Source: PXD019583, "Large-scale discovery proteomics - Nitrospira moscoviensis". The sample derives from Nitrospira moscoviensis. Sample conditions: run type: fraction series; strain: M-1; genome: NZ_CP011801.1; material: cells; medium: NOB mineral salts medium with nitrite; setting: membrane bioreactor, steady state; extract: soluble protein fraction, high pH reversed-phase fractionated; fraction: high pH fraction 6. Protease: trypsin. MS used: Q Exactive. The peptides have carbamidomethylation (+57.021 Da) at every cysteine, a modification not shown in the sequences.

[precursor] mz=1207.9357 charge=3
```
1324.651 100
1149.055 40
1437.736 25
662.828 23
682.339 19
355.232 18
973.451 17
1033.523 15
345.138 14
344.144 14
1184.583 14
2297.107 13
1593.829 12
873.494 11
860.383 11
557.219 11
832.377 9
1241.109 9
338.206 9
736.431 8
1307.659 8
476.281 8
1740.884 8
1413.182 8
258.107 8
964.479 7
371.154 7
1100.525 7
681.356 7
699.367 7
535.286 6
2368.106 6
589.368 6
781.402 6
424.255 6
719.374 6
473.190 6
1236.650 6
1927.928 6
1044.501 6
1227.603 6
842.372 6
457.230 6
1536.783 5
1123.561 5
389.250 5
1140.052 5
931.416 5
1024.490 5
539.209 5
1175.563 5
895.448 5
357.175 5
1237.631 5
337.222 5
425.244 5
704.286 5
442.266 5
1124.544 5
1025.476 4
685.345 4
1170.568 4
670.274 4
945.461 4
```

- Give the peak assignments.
  1324.651: y11
1149.055: y21++
1437.736: y12
662.828: y11++
682.339: b6-NH3
355.232: b3
1033.523: y8
345.138: int. SQE
344.144: int. EVD
1184.583: y22++
2297.107: y21
1593.829: y14
873.494: y7
557.219: int. PGSEGE
1241.109: y23++
338.206: b3-NH3
736.431: y6
1307.659: b12-H2O
476.281: y4
1740.884: y15
258.107: int. QE
371.154: int. PGSE
1100.525: y20++
681.356: b6-H2O
699.367: b6
2368.106: y22
589.368: y5
781.402: b7-NH3
424.255: b4-H2O
719.374: y12++
1236.650: b11-H2O
1227.603: y10
457.230: int. DEVI
1536.783: y13
1123.561: b10-H2O
389.250: y3
1140.052: y21-H2O++
1024.490: b9-H2O
1175.563: y22-H2O++
895.448: b8-H2O
357.175: int. QEV
1237.631: b11-NH3
337.222: b3-H2O
425.244: b4-NH3
442.266: b4
1124.544: b10-NH3
1025.476: b9-NH3
1170.568: y9

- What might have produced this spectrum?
  1. QLLSQEVDEVIAPGSEGEFGVLPGHCHFLSTLR | 99%

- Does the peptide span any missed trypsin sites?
  No, none.